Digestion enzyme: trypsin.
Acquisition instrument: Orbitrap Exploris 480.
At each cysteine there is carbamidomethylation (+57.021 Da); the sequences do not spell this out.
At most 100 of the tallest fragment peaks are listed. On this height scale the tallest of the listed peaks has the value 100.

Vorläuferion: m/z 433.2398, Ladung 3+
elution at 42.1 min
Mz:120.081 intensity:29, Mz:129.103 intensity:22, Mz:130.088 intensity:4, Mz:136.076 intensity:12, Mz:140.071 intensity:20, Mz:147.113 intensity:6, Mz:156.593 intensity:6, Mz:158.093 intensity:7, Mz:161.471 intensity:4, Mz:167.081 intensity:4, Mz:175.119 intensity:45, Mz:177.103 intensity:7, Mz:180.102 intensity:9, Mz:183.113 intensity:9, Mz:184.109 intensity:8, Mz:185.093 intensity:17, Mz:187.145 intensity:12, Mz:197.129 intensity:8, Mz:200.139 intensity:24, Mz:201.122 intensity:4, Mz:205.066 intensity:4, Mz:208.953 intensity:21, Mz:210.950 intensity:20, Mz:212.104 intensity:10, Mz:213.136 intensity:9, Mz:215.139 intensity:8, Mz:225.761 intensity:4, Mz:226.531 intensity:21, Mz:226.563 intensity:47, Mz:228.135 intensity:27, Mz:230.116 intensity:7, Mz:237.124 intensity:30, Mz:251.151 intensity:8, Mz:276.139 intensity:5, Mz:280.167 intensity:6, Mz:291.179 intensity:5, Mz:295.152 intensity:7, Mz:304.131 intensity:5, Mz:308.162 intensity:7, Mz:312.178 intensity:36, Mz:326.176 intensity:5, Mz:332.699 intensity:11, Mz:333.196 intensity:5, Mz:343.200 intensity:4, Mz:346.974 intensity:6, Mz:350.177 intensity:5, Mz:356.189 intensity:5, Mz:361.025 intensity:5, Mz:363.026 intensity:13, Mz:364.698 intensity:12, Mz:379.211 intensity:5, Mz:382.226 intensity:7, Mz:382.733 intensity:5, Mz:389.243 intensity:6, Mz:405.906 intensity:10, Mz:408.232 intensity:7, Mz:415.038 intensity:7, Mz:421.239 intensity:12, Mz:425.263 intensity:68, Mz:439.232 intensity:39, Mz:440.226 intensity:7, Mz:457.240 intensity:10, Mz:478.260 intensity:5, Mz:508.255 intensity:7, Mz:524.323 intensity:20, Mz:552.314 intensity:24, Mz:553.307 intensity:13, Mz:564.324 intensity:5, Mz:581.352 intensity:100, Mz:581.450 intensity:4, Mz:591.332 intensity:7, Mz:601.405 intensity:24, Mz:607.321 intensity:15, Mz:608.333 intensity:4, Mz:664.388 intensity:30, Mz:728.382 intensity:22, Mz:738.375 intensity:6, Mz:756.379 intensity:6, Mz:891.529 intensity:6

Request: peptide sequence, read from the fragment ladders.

Taking the precursor at m/z 433.2398 with its charge of 3+, we get a neutral mass of 1296.698 Da.

y fragments, read from the C-terminus, starting with one water and one proton (19.018):
y1 175.119: +156.101 = R
y2 312.178: +137.059 = H
y3 425.263: +113.085 = L/I
y4 524.323: +99.060 = V
y5 581.352: +57.029 = G
y6 728.382: +147.030 = M(+15.99)
Delta (MH+ - last y): 569.32 = an unassigned stretch

b ladder from the N-terminus, baseline proton = 1.007:
b2 230.116: +229.109 = a gap that may be Q + T (this step gives no order)
b3 343.200: +113.084 = L/I
b4 457.240: +114.040 = N

Joining the ladders at b 457.240 and y 728.382: 113.09 = L/I

These steps get as far as {229.109}LNLM(ox)GVLHR, leaving the gaps open. L = Leu or Ile.

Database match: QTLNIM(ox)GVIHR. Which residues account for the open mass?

- QT: calculated 229.106, observed 229.109
Calculated mass 1296.697 Da; observed 1296.698 Da.

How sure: 99%
Ion assignments: y1+ = 175.119; y2+ = 312.178; y2++ = 156.593; y3+ = 425.263; y3++ = 213.136; y4+ = 524.323; y5+ = 581.352; y5++ = 291.179; y6+ = 728.382; y6++ = 364.698; y7++ = 421.239; y8++ = 478.260; b2+ = 230.116; b3+ = 343.200; b4+ = 457.240; y1-NH3+ = 158.093; y2-NH3+ = 295.152; y3-NH3+ = 408.232; y5-NH3+ = 564.324; y6-CH4SO+ = 664.388; y6-CH4SO++ = 332.699; y6-NH3++ = 356.189; y7-CH4SO++ = 389.243; b2-H2O+ = 212.104; b3-NH3+ = 326.176; b4-H2O+ = 439.232; b5-H2O+ = 552.314; b5-NH3+ = 553.307; b7-H2O+ = 756.379; int(TL-CO) = 187.145; int(TL-H2O) = 197.129; int(LN-CO) = 200.139; int(M(ox)G) = 205.066; int(TL) = 215.139; int(LN) = 228.135; int(IH) = 251.151; int(M(ox)GV) = 304.131